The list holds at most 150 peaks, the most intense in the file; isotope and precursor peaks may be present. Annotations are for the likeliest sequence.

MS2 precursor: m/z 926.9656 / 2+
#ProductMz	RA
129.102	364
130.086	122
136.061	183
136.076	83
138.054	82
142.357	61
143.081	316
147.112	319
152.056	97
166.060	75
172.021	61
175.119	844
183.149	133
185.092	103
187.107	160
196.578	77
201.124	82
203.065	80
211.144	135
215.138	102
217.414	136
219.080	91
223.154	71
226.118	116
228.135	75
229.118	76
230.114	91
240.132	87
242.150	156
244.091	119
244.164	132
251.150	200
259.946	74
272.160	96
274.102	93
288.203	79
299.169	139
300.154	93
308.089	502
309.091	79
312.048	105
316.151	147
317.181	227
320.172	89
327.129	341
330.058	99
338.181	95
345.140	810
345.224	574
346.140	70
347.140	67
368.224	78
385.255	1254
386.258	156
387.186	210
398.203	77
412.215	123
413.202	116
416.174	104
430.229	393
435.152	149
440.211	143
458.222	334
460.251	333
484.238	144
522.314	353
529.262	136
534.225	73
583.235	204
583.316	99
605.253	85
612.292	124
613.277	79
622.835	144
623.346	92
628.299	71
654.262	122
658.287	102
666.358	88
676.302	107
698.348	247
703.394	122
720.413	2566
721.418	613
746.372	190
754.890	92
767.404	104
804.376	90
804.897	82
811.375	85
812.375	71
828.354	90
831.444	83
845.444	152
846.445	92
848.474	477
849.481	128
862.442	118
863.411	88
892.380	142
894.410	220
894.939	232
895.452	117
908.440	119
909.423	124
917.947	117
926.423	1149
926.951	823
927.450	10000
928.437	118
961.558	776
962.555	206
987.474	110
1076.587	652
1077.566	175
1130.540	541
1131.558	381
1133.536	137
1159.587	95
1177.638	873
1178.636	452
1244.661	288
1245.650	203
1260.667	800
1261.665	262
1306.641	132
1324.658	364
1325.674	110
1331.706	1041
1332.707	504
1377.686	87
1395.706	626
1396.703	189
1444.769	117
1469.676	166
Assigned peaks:
* 175.119 = y1
* 288.203 = y2
* 385.255 = y3
* 522.314 = y4
* 720.413 = y6
* 848.474 = y7
* 961.558 = y8
* 1076.587 = y9
* 1177.638 = y10
* 1324.658 = y11
* 1395.706 = y12
* 698.348 = y12^2
* 754.890 = y13^2
* 143.081 = b2
* 230.114 = b3
* 345.140 = b4
* 458.222 = b5
* 529.262 = b6
* 676.302 = b7
* 892.380 = b9
* 368.224 = y3-NH3
* 703.394 = y6-NH3
* 831.444 = y7-NH3
* 1260.667 = y11-CH4SO
* 1306.641 = y11-H2O
* 1331.706 = y12-CH4SO
* 1377.686 = y12-H2O
* 666.358 = y12-CH4SO^2
* 746.372 = y13-NH3^2
* 327.129 = b4-H2O
* 440.211 = b5-H2O
* 658.287 = b7-H2O
* 430.229 = a5
* 917.947 = p-H2O^2
* 183.149 = int. PI-CO
* 201.124 = int. DI-CO
* 203.065 = int. SD
* 211.144 = int. PI
* 219.080 = int. AM[+15.9949]
* 226.118 = int. QP
* 229.118 = int. DI
* 242.150 = int. LQ
* 274.102 = int. ASD
* 300.154 = int. DIA
* 316.151 = int. SDI
* 387.186 = int. ASDI
* 435.152 = int. AM[+15.9949]TD
* 346.140 = b4 isotope
* 386.258 = y3 isotope
* 721.418 = y6 isotope
* 849.481 = y7 isotope
* 962.555 = y8 isotope
* 1178.636 = y10 isotope
* 1261.665 = y11-CH4SO isotope
* 1332.707 = y12-CH4SO isotope
* 1396.703 = y12 isotope
Matches:
1. AASDIAM[+15.9949]TDLQPTHPIR (99%)
Molecular formula: C78H129N23O27S
Monoisotopic mass: 1851.9149 Da
Matched intensity: 45%
Bonds covered: 14 of 16
Observed mass: 1851.917 Da

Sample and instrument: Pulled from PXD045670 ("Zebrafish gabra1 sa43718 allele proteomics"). This one is from Danio rerio. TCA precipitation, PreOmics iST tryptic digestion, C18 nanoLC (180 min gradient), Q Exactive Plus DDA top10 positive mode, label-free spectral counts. Sample conditions: material: whole brain homogenate. The enzyme used for digestion was trypsin.